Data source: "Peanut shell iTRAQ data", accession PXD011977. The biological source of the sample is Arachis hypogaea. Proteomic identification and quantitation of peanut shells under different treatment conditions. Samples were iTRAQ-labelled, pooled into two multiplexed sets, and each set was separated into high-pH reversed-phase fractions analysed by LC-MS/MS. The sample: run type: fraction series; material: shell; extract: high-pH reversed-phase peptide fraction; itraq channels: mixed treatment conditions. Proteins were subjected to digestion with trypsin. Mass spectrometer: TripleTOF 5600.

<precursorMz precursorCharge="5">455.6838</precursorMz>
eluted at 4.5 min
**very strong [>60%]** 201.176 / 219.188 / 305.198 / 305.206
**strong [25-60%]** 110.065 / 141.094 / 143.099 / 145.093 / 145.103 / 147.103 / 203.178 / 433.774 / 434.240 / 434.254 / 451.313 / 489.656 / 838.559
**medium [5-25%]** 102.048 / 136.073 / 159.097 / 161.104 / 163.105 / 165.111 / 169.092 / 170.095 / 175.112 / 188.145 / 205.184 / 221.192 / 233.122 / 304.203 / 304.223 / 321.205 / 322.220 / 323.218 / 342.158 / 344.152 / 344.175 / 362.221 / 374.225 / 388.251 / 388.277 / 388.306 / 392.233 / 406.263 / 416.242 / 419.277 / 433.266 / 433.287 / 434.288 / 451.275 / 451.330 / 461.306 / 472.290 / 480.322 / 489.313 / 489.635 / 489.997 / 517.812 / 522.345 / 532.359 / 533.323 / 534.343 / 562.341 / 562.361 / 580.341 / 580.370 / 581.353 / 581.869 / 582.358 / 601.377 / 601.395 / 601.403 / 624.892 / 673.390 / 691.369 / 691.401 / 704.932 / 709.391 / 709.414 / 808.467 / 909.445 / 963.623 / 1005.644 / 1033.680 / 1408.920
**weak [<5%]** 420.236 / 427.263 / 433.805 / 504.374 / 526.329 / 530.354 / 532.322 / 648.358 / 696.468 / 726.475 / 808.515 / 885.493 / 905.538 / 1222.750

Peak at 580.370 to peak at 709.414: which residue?
The observed gap, 129.044, agrees with the residue mass of glutamate (E), 129.043.

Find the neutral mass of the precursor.
2273.383 Da. Working: subtract the proton mass 1.00728 from the m/z, then multiply by 5.

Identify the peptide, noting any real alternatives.
(itraq8)-EK(itraq8)PAK(itraq8)VEEK(itraq8) (prob. 99%)

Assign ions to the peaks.
406.263 → a1
433.774 → b2^2
434.254 → b1
434.288 → y1-NH3
451.313 → y1
489.656 → b5^3
562.341 → y2-H2O
580.370 → y2
601.395 → internal K(itraq8)PA
691.401 → y3-H2O
704.932 → y7^2
709.414 → y3
808.467 → y4
838.559 → a2
963.623 → b3
1222.750 → y5-H2O

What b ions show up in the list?
b1, b2, b3 and b5.

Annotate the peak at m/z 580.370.
The identity of the m/z 580.370 peak is y2: the last 2 residues (EK), charge 1+.

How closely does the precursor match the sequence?
The m/z should be 455.6879 in theory, so the error is -8.9 ppm.

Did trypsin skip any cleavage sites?
Cleavage did not occur after K5; the total is 1.